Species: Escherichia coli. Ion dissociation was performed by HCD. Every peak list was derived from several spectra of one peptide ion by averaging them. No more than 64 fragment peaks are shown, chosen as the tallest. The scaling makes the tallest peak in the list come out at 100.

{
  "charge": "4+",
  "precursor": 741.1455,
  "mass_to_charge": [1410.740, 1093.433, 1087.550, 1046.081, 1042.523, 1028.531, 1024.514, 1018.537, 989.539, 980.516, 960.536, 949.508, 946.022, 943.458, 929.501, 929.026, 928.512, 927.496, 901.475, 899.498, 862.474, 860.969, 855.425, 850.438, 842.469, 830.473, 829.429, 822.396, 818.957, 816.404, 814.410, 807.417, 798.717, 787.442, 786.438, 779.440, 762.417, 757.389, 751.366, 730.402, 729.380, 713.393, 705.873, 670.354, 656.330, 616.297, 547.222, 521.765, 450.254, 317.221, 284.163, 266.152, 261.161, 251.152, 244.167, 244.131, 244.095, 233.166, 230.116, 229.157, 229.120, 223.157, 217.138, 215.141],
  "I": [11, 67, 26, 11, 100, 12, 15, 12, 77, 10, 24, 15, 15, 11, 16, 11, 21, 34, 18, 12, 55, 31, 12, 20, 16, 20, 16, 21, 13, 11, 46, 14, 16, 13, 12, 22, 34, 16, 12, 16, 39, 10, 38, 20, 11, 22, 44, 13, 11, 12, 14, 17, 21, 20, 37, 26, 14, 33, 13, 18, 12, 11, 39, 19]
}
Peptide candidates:
  VDVRDATGIDPVSLIAFDKVVM[Oxidation]TADAVK 99%
Modifications: oxidation on M22 | Molecular formula: C130H217N33O43S | Calculated monoisotopic mass: 2960.5529 Da | Bonds covered: 13 of 27 | Source protein: Large ribosomal subunit protein uL4 (rplD, P60723) | Location: 167-194 | Organism: Escherichia coli
What each peak is:
229.157 y2-NH3
230.116 ATG internal
266.152 PVS-H2O internal
284.163 PVS internal
317.221 y3
521.765 b10++
670.354 y12++
705.873 y13++
751.366 y7
757.389 b7
762.417 y14++
786.438 y8-CH4SO
814.410 b8
818.957 y15++
830.473 y16-CH4SO++
850.438 y8
862.474 y16++
899.498 a9
927.496 b9
928.512 b9 M+1
929.501 b9 M+2
949.508 y9
960.536 y18++
1024.514 b10-H2O
1042.523 b10
1410.740 y13